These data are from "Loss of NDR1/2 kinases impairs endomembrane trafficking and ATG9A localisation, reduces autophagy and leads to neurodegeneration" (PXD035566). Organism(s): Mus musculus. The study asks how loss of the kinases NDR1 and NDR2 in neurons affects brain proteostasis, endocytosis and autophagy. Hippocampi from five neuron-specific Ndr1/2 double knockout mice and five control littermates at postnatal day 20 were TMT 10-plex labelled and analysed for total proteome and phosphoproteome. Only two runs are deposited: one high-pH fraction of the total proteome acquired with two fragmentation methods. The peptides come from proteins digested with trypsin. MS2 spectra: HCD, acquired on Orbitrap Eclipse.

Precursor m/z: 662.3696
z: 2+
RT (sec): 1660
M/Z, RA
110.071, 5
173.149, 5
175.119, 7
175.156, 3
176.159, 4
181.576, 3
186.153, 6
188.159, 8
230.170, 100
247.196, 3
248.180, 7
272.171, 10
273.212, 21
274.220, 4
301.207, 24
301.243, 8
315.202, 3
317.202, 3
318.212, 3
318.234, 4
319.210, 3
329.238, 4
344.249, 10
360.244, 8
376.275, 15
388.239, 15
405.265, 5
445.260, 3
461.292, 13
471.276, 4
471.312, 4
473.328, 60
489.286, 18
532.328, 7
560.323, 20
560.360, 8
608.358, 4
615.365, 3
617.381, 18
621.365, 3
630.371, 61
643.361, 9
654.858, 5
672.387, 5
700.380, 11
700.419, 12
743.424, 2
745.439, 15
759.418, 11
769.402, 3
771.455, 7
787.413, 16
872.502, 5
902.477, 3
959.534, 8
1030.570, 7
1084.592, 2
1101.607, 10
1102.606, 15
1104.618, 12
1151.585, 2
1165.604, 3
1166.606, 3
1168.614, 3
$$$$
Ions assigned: 230.170: whole tag | 273.212: a1+ | 301.207: b1+ | 360.244: a2+ | 376.275: y1+ | 388.239: b2+ | 461.292: a3+ | 471.276: b3-H2O+ | 473.328: y2+ | 489.286: b3+ | 532.328: a4+ | 560.323: b4+ | 560.360: y3+ | 617.381: y4+ | 630.371: p-CH4SO++ | 643.361: b5-CH4SO+ | 700.380: b6-CH4SO+ | 700.419: y5-CH4SO+ | 771.455: y6-CH4SO+ | 787.413: b7-CH4SO+ | 872.502: y7-CH4SO+ | 959.534: y8-CH4SO+
Best hit: (+229.16)-ASTAM(+15.99)GSPK(+229.16), confident
Modified residues: a TMT 6/10/11-plex tag on the N-terminus, oxidation on M5 and a TMT 6/10/11-plex tag on K9 | Formula: C50[13C]8H100N12[15N]2O18S | Error: -1.8 ppm | Backbone bonds with an ion: 8 of 8 | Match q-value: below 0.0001 | Protein match: Tenascin (Tnc, Q148T5) | Species: Mus musculus | Residues whose order the peaks leave open: none